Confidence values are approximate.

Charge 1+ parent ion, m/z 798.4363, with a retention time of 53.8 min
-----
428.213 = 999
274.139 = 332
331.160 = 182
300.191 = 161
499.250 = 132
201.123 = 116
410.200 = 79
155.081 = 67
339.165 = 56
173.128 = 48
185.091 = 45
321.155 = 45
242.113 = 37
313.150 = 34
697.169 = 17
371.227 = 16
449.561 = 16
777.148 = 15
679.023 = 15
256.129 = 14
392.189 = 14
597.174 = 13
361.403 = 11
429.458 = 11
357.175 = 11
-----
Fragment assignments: y3 274.139, y4 331.160, y5 428.213, y6 499.250, b2 201.123, b3 300.191, b4 371.227, y3-H2O 256.129, y4-H2O 313.150, y5-H2O 410.200, a2 173.128, int(PG) 155.081, int(PS) 185.091, int(GPS) 242.113, int(PGPS) 339.165
First choice: SIVAPGPSA
Chance of being right: 0.99
Other possibilities: none
Elemental formula: C35H59N9O12 | Calculated monoisotopic mass: 797.4283 Da | Matched intensity: 93% | Backbone bonds with an ion: 5 of 8 | Protein match: Nuclear pore complex protein Nup214 (NUP214, P35658) | Position in protein: 1622-1630 | Measured neutral mass: 797.429 Da | Residues whose order the peaks leave open: S1-I2, P7-A9

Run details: The biological material was derived from Homo sapiens. Recorded for this sample: strain: CD4.221 HLA-C*03:03 transfectant; material: B cell line cells; treatment: HIV-1 NL4-3 infection; extract: HLA class I-bound peptides (W6/32 immunoprecipitation). The peptides under study were measured in the absence of a protease digestion step. The peptides were measured on Orbitrap Fusion Lumos.